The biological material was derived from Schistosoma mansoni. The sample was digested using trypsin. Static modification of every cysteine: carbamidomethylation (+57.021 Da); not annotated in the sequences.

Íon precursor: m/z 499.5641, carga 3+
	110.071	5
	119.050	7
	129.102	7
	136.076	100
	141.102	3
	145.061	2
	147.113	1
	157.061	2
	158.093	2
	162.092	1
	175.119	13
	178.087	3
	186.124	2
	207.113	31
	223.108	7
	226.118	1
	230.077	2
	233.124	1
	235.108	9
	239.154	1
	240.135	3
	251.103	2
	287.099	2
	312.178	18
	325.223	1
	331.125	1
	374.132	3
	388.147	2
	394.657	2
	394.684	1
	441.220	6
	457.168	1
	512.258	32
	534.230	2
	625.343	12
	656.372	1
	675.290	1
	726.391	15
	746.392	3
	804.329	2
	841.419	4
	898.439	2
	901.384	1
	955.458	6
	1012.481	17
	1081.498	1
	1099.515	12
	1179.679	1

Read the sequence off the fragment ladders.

The uncharged mass of the precursor at m/z 499.5641 (3+) is 1495.670 Da.

Reading the y ions from the C-terminus, with water plus a proton (19.018) as the start:
y1 175.119: +156.101 = R
y2 312.178: +137.059 = H
y3 441.220: +129.042 = E
y4 512.258: +71.038 = A
y5 625.343: +113.085 = L/I
y6 726.391: +101.048 = T
y7 841.419: +115.028 = D
y8 898.439: +57.020 = G
y9 955.458: +57.019 = G
y10 1012.481: +57.023 = G
y11 1099.515: +87.034 = S
The gap from the last y ion to the whole peptide (MH+) is 397.16, which corresponds to a gap, not read here

Result: [gap 397.16]SGGGDTLAEHR, incomplete where a mass is shown. L stands for leucine or isoleucine, which have the same mass.

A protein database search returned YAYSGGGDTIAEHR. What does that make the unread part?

397.16 Da is YAY, whose residues add up to 397.164.
Peptide mass: 1495.669 Da (calculated).

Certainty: confident
Peak identities: 110.07 [immonium H] | 136.08 [immonium Y] | 145.06 [internal SG] | 158.09 [y1-17] | 175.12 [y1] | 207.11 [a2] | 223.11 [internal YS-28] | 230.08 [internal GGD] | 235.11 [b2] | 251.10 [internal YS] | 287.10 [internal GGGD] | 312.18 [y2] | 331.13 [internal GGDT] | 441.22 [y3] | 512.26 [y4] | 625.34 [y5] | 726.39 [y6] | 841.42 [y7] | 898.44 [y8] | 955.46 [y9] | 1012.48 [y10] | 1081.50 [y11-18] | 1099.52 [y11]